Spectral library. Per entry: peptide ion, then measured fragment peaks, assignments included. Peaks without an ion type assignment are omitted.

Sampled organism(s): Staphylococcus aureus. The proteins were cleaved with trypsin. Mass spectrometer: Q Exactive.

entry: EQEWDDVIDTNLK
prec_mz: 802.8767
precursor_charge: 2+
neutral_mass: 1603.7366
"mz","int","label"
"159.091","11","immonium W"
"240.097","41","b2-H2O"
"258.108","10","b2"
"369.140","31","b3-H2O"
"374.240","12","y3"
"387.151","9","b3"
"417.140","11","WDD internal"
"444.209","6","IDTN internal"
"458.261","6","y4-NH3"
"475.287","41","y4"
"546.183","6","EWDD internal"
"555.219","14","b4-H2O"
"590.314","57","y5"
"670.245","5","b5-H2O"
"685.388","6","y6-H2O"
"703.398","72","y6"
"785.270","6","b6-H2O"
"917.494","60","y8"
"1014.505","9","y9-H2O"
"1032.521","100","y9"
"1218.598","58","y10"
"1329.623","14","y11-H2O"
"1347.639","50","y11"
How sure: 99%

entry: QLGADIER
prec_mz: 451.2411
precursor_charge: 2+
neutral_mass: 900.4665
"mz","int","label"
"129.066","6","GA internal"
"158.092","2","y1-NH3"
"175.119","17","y1"
"214.154","14","a2"
"224.139","10","b2-H2O"
"242.149","3","b2"
"244.092","8","GAD internal"
"282.144","4","b3-NH3"
"287.134","3","y2-NH3"
"304.161","12","y2"
"357.177","2","LGAD internal"
"417.245","37","y3"
"467.224","9","b5-H2O"
"514.261","3","y4-H2O"
"532.272","45","y4"
"603.308","10","y5"
"642.318","2","y6-H2O"
"660.330","100","y6"
"773.414","7","y7"
How sure: 99%

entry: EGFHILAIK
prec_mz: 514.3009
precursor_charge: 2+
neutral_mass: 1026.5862
"mz","int","label"
"120.081","30","immonium F"
"129.102","50","y1-H2O"
"130.086","62","y1-NH3"
"147.112","84","y1"
"187.071","13","b2"
"223.155","9","HI-CO internal"
"251.150","10","HI internal"
"260.196","36","y2"
"285.134","10","FH internal"
"298.212","16","ILA internal"
"331.233","30","y3"
"342.156","9","GFH internal"
"435.271","22","HILA internal"
"443.203","12","a4"
"444.317","45","y4"
"453.187","64","b4-H2O"
"471.198","38","b4"
"556.286","24","a5"
"557.401","50","y5"
"566.271","53","b5-H2O"
"584.281","38","b5"
"679.354","75","b6-H2O"
"694.459","100","y6"
"697.366","30","b6"
"740.406","17","a7"
"750.392","96","b7-H2O"
"768.402","77","b7"
"841.527","30","y7"
"863.476","19","b8-H2O"
"881.485","12","b8"
"898.549","31","y8"
How sure: 99%

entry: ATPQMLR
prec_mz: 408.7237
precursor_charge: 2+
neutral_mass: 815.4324
"mz","int","label"
"145.097","9","a2"
"155.081","1","b2-H2O"
"173.092","6","b2"
"175.119","5","y1"
"198.123","2","PQ-CO internal"
"226.118","7","PQ internal"
"271.176","2","y2-NH3"
"288.202","3","y2"
"357.157","3","PQM internal"
"402.216","1","y3-NH3"
"419.243","19","y3"
"529.291","2","y4-H2O"
"530.274","9","y4-NH3"
"547.301","31","y4"
"627.326","13","y5-NH3"
"644.353","100","y5"
How sure: 99%

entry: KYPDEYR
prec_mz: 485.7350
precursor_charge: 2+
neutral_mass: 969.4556
"mz","int","label"
"136.076","6","immonium Y"
"175.119","3","y1"
"274.154","4","b2-H2O"
"292.165","5","b2"
"338.182","10","y2"
"342.129","3","PDE internal"
"421.687","2","y6^2"
"467.225","14","y3"
"477.225","1","parent-NH3^2"
"582.252","6","y4"
"662.277","4","y5-NH3"
"679.304","100","y5"
"842.368","14","y6"
How sure: 99%

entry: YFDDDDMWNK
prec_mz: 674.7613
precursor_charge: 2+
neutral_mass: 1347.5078
"mz","int","label"
"120.081","27","immonium F"
"129.102","4","y1-H2O"
"136.075","84","immonium Y"
"147.112","4","y1"
"159.091","5","immonium W"
"244.128","4","y2-NH3"
"261.155","19","y2"
"263.102","3","FD internal"
"283.143","100","a2"
"311.138","11","b2"
"346.086","6","DDD internal"
"430.208","5","y3-NH3"
"447.234","19","y3"
"461.115","11","DDDD internal"
"578.273","15","y4"
"693.301","13","y5"
"808.330","12","y6"
"923.354","22","y7"
"1020.374","3","y8-H2O"
"1038.382","92","y8"
"1185.450","31","y9"
How sure: 99%